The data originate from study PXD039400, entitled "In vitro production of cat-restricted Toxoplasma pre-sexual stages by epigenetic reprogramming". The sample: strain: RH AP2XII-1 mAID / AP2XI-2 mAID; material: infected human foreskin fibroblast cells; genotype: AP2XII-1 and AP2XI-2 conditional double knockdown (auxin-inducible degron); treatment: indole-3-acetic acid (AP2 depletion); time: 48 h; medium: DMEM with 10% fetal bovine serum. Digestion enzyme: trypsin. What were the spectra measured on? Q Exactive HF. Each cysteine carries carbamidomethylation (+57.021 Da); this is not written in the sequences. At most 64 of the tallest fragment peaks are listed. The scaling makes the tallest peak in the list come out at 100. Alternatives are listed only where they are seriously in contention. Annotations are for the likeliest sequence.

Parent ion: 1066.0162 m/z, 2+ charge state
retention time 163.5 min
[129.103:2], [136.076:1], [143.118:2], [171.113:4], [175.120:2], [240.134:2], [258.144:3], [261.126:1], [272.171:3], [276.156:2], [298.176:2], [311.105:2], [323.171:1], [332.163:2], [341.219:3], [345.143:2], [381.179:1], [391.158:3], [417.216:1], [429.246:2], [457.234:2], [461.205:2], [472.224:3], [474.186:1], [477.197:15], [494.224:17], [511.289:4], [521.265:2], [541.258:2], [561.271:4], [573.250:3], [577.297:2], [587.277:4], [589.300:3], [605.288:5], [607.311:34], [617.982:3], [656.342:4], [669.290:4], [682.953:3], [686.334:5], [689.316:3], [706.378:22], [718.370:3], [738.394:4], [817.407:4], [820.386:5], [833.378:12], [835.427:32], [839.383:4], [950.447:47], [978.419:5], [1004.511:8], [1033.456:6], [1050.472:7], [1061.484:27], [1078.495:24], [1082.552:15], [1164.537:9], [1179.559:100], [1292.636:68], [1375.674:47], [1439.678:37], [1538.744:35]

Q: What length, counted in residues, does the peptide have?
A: 18 residues long.

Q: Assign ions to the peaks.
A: 276.156 [y2] | 494.224 [y3] | 607.311 [y4] | 706.378 [y5] | 835.427 [y6] | 950.447 [y7] | 1078.495 [y8] | 1179.559 [y9] | 1292.636 [y10] | 1439.678 [y11] | 171.113 [b2] | 341.219 [b4] | 129.103 [y1-18] | 258.144 [y2-18] | 477.197 [y3-17] | 589.300 [y4-18] | 817.407 [y6-18] | 1061.484 [y8-17] | 1375.674 [y11-64] | 1538.744 [y12-64] | 511.289 [b6-18] | 143.118 [a2] | 261.126 [int(M(+15.99)L)] | 311.105 [int(YM(+15.99))] | 332.163 [int(LW(+31.99))] | 345.143 [int(TQD)] | 461.205 [int(LW(+31.99)E)] | 474.186 [int(TQDE)] | 136.076 [immonium Y]

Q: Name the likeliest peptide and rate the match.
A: AVIGSTYM(+15.99)LTQDEVLW(+31.99)EK - fairly confident

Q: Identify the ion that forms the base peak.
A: m/z 1179.559 is due to y9, that is, the last 9 residues (TQDEVLWEK), charge 1+.

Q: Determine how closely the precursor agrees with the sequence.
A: The error is -0.6 ppm, given a calculated m/z of 1066.0168.